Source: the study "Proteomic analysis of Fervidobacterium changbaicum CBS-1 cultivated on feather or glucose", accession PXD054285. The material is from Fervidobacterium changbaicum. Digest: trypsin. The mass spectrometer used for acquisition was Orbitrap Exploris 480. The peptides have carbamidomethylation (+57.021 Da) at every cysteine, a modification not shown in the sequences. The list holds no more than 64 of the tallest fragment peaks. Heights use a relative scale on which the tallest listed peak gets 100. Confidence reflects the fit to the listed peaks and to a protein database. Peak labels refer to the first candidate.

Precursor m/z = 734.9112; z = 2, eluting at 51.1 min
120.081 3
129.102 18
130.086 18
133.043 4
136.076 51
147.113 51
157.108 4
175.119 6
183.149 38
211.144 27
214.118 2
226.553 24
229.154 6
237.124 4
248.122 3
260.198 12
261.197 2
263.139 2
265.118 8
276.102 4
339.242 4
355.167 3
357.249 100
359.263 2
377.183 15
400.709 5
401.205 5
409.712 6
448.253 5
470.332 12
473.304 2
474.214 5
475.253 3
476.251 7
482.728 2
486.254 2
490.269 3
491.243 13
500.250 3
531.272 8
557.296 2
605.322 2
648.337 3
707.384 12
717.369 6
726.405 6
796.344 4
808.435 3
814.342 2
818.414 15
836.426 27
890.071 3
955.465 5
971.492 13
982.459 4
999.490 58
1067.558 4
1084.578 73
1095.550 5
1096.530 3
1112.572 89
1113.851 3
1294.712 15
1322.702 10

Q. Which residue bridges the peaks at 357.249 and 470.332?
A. The residue mass of leucine or isoleucine (L/I) is 113.084, which matches the gap of 113.083.

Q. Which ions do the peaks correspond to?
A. 129.102 = y_1-18; 130.086 = y_1-17; 136.076 = imm(Y); 147.113 = y_1; 183.149 = int. LP-28; 211.144 = int. LP; 237.124 = int. TY-28; 260.198 = y_2; 265.118 = int. TY; 339.242 = y_3-18; 357.249 = y_3; 409.712 = b_8-18^2+; 470.332 = y_4; 475.253 = int. TYLP; 490.269 = b_4; 491.243 = b_9-18^2+; 500.250 = b_9^2+; 605.322 = b_11^2+; 648.337 = b_6; 717.369 = b_7-18; 726.405 = precursor-17^2+; 808.435 = a_8; 818.414 = b_8-18; 836.426 = b_8; 971.492 = a_9; 982.459 = b_9-17; 999.490 = b_9; 1084.578 = a_10; 1095.550 = b_10-17; 1112.572 = b_10; 1294.712 = y_12-18; 1322.702 = b_12

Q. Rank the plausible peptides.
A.
1) RIYGGTSTYLPIK	0.99

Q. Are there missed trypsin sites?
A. Missed after R1; count 1.

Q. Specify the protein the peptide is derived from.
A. Protein translocase subunit SecY (secY, A0ABX5QRV1), residues 249 to 261.

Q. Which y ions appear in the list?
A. y1, y2, y3 and y4.

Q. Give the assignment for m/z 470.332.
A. Assignment for m/z 470.332: y_4, i.e. the last 4 residues (LPIK), charge 1+.